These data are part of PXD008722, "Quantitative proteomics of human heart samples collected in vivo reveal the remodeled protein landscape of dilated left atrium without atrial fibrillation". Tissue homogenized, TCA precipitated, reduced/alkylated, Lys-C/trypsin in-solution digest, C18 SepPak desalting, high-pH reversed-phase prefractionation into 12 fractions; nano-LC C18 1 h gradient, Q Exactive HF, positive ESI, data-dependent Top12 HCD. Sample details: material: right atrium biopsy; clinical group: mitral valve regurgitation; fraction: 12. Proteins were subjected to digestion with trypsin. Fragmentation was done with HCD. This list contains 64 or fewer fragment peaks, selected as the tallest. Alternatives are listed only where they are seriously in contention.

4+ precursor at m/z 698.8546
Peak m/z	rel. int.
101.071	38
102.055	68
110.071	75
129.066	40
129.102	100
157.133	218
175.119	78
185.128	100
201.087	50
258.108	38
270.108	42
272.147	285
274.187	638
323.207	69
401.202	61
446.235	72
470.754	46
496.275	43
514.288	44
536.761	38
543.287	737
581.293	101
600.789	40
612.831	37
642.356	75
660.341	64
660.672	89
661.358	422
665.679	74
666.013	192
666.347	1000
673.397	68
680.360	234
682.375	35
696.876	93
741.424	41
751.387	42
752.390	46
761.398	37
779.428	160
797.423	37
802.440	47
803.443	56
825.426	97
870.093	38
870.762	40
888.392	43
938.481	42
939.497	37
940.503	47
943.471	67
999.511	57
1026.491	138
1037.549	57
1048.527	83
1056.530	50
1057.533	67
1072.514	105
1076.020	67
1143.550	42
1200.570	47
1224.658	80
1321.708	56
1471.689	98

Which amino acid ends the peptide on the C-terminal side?
Arginine, R.

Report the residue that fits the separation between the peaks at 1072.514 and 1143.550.
Peak-to-peak difference 71.036; matches alanine (A), residue mass 71.037.

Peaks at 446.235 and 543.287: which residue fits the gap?
Gap of 97.052 observed, consistent with residue mass 97.053 for proline (P).

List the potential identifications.
ALDTLKGDEEAGAEAPPKEEVVPGDVR
Match probability: 99%
Alternatives: -

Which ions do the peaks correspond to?
y5 (543.287), y2 (274.187), y12^2 (661.358), y5^2 (272.147), internal PPKEEV (680.360), a2 (157.133), b20^2 (1026.491), b10 (1072.514), internal PPKEE (581.293), b2 (185.128), b15 (1471.689), y16^2 (825.426), y13^2 (696.876), y11 (1224.658), y1 (175.119), y6 (642.356), y4 (446.235), internal PPK (323.207), Imm-E (102.055), b9 (943.471), b21^2 (1076.020), b4 (401.202), y9 (999.511), y12 (1321.708), internal EA (201.087), b12 (1200.570), y14-H2O^2 (752.390), b5 (514.288), b5-H2O (496.275), internal PGD (270.108), b11 (1143.550), y7 (741.424), b12^2 (600.789), internal AG (129.066), internal AG-CO (101.071), b10^2 (536.761), y25^3 (870.093), internal EAG (258.108), y14^2 (761.398), y11^2 (612.831), b7-NH3 (682.375)

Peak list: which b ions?
b2, b4, b5, b9, b10, b11, b12, b15, b20 and b21.

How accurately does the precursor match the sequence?
m/z calculated: 698.8542. Resulting error: +0.6 ppm.

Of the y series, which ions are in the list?
y1, y2, y4, y5, y6, y7, y9, y11, y12, y13, y14, y16 and y25.

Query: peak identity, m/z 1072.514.
That peak, m/z 1072.514, is b10: the first 10 residues (ALDTLKGDEE), charge 1+.